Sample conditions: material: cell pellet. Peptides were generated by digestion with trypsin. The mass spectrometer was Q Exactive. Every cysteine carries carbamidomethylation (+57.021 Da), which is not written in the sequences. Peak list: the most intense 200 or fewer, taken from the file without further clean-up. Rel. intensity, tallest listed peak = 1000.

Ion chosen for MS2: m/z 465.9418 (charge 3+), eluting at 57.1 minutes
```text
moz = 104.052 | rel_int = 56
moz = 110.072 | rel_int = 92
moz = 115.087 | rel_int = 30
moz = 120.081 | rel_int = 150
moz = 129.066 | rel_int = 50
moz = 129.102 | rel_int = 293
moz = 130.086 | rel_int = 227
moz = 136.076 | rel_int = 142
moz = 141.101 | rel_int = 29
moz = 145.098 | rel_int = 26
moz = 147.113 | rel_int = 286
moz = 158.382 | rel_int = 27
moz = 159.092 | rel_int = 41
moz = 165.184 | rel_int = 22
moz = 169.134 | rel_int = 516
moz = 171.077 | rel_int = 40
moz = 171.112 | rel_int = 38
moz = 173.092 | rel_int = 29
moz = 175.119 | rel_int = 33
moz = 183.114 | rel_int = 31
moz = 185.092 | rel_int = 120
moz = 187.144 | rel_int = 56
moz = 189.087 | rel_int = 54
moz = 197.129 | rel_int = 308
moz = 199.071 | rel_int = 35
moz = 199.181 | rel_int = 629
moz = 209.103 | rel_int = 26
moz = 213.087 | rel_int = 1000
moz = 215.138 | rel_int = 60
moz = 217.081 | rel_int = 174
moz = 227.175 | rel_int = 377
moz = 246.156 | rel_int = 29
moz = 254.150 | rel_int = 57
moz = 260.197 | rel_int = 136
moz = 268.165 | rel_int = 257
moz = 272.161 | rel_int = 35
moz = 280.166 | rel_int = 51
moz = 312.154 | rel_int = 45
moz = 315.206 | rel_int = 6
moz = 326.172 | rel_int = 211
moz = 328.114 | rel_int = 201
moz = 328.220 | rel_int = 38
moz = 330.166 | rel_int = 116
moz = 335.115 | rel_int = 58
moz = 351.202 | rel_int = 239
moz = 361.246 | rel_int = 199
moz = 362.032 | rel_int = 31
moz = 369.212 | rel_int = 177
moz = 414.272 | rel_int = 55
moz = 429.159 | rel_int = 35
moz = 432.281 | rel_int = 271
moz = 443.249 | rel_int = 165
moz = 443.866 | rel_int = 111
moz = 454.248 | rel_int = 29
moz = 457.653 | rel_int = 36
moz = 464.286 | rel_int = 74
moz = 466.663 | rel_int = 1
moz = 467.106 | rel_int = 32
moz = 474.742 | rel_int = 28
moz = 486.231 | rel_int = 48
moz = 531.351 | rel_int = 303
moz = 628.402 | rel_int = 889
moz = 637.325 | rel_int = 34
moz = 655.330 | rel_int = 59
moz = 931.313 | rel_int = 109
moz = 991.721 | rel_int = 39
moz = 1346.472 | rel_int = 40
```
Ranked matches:
1. ILTDPDLPVATLK, probability 0.99
Modifications: none | Monoisotopic mass: 1394.8021 Da | Explained intensity: 55% | Backbone bonds with an ion: 10 of 12 | Source protein: Large ribosomal subunit protein bL25 (rplY, A0A0B7GS07) | Observed mass: 1394.804 Da | Order not shown by the fragments: P5-D6
Fragment annotation: y1-H2O = 129.102 | y1-NH3 = 130.086 | y1 = 147.113 | a2 = 199.181 | b2 = 227.175 | internal VAT-H2O = 254.150 | y2 = 260.197 | internal PVA = 268.165 | internal VAT = 272.161 | internal LTD-H2O = 312.154 | internal PDL = 326.172 | internal DPD = 328.114 | b3 = 328.220 | internal LTD = 330.166 | y3 = 361.246 | internal PVAT = 369.212 | y4-H2O = 414.272 | internal TDPD = 429.159 | y4 = 432.281 | b4 = 443.249 | y5 = 531.351 | y6 = 628.402 | b6-H2O = 637.325 | b6 = 655.330